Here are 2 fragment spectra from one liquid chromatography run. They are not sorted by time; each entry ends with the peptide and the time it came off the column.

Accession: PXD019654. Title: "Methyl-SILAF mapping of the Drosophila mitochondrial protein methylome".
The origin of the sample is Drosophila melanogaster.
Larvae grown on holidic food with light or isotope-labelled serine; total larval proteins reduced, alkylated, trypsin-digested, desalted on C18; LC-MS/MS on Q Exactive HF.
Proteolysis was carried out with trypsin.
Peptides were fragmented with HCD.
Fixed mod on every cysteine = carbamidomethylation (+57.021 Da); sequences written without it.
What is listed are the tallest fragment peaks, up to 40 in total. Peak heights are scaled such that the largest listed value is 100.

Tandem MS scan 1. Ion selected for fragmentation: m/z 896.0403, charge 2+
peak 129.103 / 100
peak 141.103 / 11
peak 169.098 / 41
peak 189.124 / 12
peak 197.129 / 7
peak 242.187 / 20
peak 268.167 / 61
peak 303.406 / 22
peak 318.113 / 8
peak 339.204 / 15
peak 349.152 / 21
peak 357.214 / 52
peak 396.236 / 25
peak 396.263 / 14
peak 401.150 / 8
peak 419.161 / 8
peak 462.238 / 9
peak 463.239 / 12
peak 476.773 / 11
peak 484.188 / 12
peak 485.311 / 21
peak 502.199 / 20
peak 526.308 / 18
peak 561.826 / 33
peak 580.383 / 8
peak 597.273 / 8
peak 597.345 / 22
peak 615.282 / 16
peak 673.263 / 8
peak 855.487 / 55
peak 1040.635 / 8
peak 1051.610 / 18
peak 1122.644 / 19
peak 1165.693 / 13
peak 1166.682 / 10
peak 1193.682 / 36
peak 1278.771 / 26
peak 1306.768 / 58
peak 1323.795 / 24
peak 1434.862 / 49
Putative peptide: AAPRPPPPAPVAALKPAVA
Probability: 0.99
Runners-up: none in contention
Fragment annotation: 141.103 = internal AP-CO, 169.098 = internal AP, 189.124 = y2+, 197.129 = internal PV, 242.187 = internal LK, 268.167 = internal APV, 339.204 = y4-H2O+, 357.214 = y4+, 396.236 = b4+, 396.263 = internal KPAV, 476.773 = b10++, 485.311 = y5+, 526.308 = b11++, 561.826 = b12++, 580.383 = internal PVAALK, 597.345 = b13++, 855.487 = b9+, 1051.610 = b11+, 1122.644 = b12+, 1165.693 = a13+, 1193.682 = b13+, 1278.771 = a14+, 1306.768 = b14+, 1434.862 = b15+
RT (min): 84.7

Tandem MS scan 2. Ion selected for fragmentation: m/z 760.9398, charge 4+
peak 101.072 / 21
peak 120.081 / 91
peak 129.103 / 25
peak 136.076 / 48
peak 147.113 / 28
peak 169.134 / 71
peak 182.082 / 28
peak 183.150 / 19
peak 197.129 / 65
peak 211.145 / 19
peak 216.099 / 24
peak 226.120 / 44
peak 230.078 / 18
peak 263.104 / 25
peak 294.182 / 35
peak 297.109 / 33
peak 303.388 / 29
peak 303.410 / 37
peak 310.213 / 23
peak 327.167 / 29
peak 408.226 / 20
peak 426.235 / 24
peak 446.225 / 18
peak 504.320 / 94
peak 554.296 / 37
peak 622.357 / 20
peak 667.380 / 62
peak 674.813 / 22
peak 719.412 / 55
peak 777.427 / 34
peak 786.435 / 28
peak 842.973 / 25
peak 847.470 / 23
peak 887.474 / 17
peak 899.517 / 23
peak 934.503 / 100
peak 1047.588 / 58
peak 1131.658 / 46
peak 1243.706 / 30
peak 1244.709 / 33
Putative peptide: PQTVQIPVIGGHSGVTILPVLSQSQPLFK
Probability: 0.99
Runners-up: none in contention
Fragment annotation: 101.072 = Q immonium, 120.081 = F immonium, 129.103 = y1-H2O+, 147.113 = y1+, 169.134 = internal PV-CO, 183.150 = internal IP-CO, 197.129 = internal PV, 211.145 = internal IP, 216.099 = internal SQ, 226.120 = b2+, 294.182 = y2+, 310.213 = internal IPV, 327.167 = b3+, 408.226 = b4-H2O+, 426.235 = b4+, 504.320 = y4+, 554.296 = b5+, 622.357 = y11++, 667.380 = b6+, 719.412 = y6+, 777.427 = b16-H2O++, 786.435 = b16++, 842.973 = b17++, 847.470 = y7+, 899.517 = b18++, 934.503 = y8+, 1047.588 = y9+, 1243.706 = y11+, 1244.709 = y11+ M+1
RT (min): 138.8